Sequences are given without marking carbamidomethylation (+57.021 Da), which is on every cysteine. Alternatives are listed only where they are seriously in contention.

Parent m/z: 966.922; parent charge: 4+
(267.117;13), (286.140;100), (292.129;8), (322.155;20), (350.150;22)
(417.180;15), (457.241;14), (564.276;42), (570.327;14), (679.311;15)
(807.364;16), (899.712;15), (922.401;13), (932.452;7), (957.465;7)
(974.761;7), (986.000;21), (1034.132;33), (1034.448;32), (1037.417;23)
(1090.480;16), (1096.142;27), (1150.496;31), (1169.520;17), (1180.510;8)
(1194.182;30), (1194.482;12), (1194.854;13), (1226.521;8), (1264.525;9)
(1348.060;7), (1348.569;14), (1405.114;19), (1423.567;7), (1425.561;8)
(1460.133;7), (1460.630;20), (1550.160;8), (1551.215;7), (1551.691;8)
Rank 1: DGLMYWYQLDQDHNVRMYIEEQDDQDGSSWK
Estimated confidence: fairly high, 90%
Calculated monoisotopic mass: 3863.6468 Da | Bonds covered: 11 of 30 | Taxon: Homo sapiens | Measured neutral mass: 3863.659 Da | Residues whose order the peaks leave open: D1-L3, Y5-W6, Y7-L9, D10-Q11, D12-I19, E20-Q22, G27-K31
Peak identities: {"b3": 286.140, "YQ internal": 292.129, "YW-CO internal": 322.155, "YW internal": 350.150, "b4": 417.180, "y5": 564.276, "y6": 679.311, "y7": 807.364, "y8": 922.401, "y17-H2O²⁺": 1034.448, "y9": 1037.417, "y20²⁺": 1226.521, "y22²⁺": 1348.060, "y22²⁺ iso1": 1348.569, "y12": 1423.567, "y24-NH3²⁺": 1460.133, "y24-NH3²⁺ iso1": 1460.630, "y25²⁺": 1550.160}

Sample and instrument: The sample derives from Homo sapiens. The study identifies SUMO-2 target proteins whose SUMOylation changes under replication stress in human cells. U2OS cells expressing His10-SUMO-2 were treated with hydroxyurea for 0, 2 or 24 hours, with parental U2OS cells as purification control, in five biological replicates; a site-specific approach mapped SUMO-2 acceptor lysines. The digesting enzyme was trypsin. Note that fragmentation was by HCD.